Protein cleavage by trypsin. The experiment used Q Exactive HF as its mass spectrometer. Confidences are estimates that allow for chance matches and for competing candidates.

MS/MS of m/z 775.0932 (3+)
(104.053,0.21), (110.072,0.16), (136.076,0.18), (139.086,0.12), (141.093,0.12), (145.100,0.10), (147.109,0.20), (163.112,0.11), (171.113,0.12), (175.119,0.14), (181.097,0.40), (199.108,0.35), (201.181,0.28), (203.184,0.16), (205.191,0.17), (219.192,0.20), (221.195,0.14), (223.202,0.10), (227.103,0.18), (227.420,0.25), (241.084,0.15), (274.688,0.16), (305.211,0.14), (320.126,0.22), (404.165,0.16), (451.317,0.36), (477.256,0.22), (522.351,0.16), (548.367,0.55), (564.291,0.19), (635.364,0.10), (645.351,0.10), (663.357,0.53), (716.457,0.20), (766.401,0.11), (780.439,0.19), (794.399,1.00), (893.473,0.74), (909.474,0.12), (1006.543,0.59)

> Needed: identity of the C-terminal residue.
Lysine (K)

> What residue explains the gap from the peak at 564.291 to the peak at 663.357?
The gap amounts to 99.066; the matching residue is valine (V) at residue mass 99.068.

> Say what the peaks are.
  104.053 imm(M)
  171.113 internal-PT-CO
  181.097 internal-PT-H2O
  199.108 internal-PT
  227.103 internal-PE
  305.211 tag ion
  451.317 y1
  477.256 b2
  522.351 y2
  564.291 b3
  635.364 a4
  645.351 b4-H2O
  663.357 b4
  766.401 a5
  780.439 y4
  794.399 b5
  893.473 b6
  909.474 y5
  1006.543 b7

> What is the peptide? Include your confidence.
(itraq8)-GDSVMVLPTIPEEEAK(itraq8) (99%)

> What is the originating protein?
Peroxiredoxin-6 (A0A8C2R608), residues 309 to 324; the same sequence is also encoded elsewhere (other genes: 3).

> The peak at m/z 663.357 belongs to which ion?
The ion at m/z 663.357 is b4, corresponding to the first 4 residues (GDSV), charge 1+.

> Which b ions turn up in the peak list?
b2, b3, b4, b5, b6 and b7.